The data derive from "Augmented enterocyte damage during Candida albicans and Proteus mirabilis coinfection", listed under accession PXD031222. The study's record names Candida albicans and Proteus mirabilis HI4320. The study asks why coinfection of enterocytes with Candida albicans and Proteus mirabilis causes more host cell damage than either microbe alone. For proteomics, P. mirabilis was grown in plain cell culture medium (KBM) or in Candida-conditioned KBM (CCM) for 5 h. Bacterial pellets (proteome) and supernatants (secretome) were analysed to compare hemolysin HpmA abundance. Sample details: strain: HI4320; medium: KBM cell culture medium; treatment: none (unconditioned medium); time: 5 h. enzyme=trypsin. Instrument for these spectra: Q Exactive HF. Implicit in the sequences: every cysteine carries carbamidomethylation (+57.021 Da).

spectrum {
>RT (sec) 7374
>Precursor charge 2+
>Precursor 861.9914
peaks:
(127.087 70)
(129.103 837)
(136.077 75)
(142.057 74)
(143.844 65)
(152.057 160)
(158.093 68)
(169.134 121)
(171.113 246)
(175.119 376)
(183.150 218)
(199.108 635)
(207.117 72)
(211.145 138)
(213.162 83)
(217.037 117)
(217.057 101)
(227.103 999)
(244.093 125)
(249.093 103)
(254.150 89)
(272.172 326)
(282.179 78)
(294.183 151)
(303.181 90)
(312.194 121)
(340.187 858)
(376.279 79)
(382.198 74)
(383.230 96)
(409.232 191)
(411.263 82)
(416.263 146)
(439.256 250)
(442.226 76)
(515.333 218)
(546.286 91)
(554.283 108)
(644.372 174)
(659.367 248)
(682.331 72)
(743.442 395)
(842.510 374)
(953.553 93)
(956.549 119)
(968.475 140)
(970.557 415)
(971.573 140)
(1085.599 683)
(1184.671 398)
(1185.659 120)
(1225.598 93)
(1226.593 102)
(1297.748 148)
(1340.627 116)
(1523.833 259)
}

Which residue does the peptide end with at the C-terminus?
Arginine, symbol R.

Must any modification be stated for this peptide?
No, nothing to report.

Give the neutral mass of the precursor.
Applying (m/z − 1.00728) × 2 yields 1721.968 Da.

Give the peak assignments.
175.119 y1, 303.181 y2, 416.263 y3, 515.333 y4, 644.372 y5, 743.442 y6, 842.510 y7, 970.557 y8, 1085.599 y9, 1184.671 y10, 1297.748 y11, 1523.833 y13, 158.093 y1-NH3, 953.553 y8-NH3, 340.187 internal PEL, 439.256 internal PELV, 442.226 internal VDQV, 554.283 internal PELVD

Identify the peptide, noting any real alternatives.
AKPELVDQVVEVIQR
Posterior probability: 0.95
Other contenders: -

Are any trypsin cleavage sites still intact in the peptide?
Missed cleavages: none.